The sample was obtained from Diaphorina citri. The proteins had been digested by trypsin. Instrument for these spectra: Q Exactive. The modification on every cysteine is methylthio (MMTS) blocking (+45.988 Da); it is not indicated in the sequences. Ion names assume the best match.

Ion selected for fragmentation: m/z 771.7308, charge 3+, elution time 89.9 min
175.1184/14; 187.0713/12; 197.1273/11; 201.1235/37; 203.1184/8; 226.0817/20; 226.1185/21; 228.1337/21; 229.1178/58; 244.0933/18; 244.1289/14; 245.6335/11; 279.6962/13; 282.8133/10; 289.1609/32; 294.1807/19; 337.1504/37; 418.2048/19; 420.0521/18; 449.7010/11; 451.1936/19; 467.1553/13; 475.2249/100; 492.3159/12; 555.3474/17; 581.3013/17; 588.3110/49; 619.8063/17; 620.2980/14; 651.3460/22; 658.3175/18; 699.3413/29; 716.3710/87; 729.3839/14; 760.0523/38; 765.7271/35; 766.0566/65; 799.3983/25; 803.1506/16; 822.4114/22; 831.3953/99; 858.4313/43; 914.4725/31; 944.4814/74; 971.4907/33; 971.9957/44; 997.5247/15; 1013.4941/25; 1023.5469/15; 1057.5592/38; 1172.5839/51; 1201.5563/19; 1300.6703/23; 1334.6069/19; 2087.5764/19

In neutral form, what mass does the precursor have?
2312.171 Da, where the mass equals 3 times (m/z − 1.00728).

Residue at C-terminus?
It is arginine (R).

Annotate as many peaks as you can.
175.12	y1
187.07	AD internal
201.12	EV-CO internal
226.08	b2-H2O
228.13	NL internal
229.12	EV internal
244.09	b2
244.13	KD internal
289.16	y3
418.20	y4
475.22	y5
581.30	b5-H2O
588.31	y6
619.81	b11-H2O(2+)
620.30	b11-NH3(2+)
699.34	y7-NH3
716.37	y7
765.73	prec-H2O(3+)
766.06	prec-NH3(3+)
799.40	b14(2+)
822.41	y15(2+)
831.40	y8
914.47	y17(2+)
944.48	y9
971.49	y18(2+)
972.00	y18(2+) iso1
1013.49	b9
1057.56	y10
1172.58	y11
1300.67	y12

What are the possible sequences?
ENKNLADEVKDLLDQIGEGGR, probability 99%

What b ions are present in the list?
b2, b9 and b14.

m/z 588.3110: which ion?
m/z 588.3110 represents y6, namely the last 6 residues (IGEGGR), charge 1+.